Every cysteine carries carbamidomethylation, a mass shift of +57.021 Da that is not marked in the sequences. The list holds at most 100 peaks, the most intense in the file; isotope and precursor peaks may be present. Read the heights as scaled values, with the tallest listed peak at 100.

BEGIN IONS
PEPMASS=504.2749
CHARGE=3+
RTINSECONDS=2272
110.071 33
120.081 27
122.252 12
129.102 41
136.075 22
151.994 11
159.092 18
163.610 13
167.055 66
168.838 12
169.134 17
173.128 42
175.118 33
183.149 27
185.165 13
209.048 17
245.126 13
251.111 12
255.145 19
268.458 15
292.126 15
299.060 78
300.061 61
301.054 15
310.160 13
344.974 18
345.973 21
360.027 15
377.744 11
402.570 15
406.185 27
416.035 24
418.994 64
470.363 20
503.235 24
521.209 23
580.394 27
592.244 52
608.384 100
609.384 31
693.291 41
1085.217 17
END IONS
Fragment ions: 175.118: y1 | 406.185: y3 | 521.209: y4 | 592.244: y5 | 693.291: y6 | 608.384: b6 | 609.384: b6 13C
Top hit: IGRPLAPLTADCAR, probability 0.90
Monoisotopic mass: 1509.8086 Da; Mass error: -3.8 ppm; Intensity explained: 26%; Cleavages seen: 6 of 13; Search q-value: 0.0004; Protein match: DNA-binding protein Fis / transcriptional regulator, Fis family (NITMOv2_0458, A0A0K2G7P6); Location: 522-535; Taxon: Nitrospira moscoviensis; Neutral mass: 1509.803 Da

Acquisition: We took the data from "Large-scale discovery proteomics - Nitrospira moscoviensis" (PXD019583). Source organism: Nitrospira moscoviensis. The sample: run type: fraction series; strain: M-1; genome: NZ_CP011801.1; material: cells; medium: NOB mineral salts medium with nitrite; setting: membrane bioreactor, steady state; extract: soluble protein fraction, high pH reversed-phase fractionated; fraction: high pH fraction 5. Proteolytic enzyme: trypsin. Recorded on Q Exactive.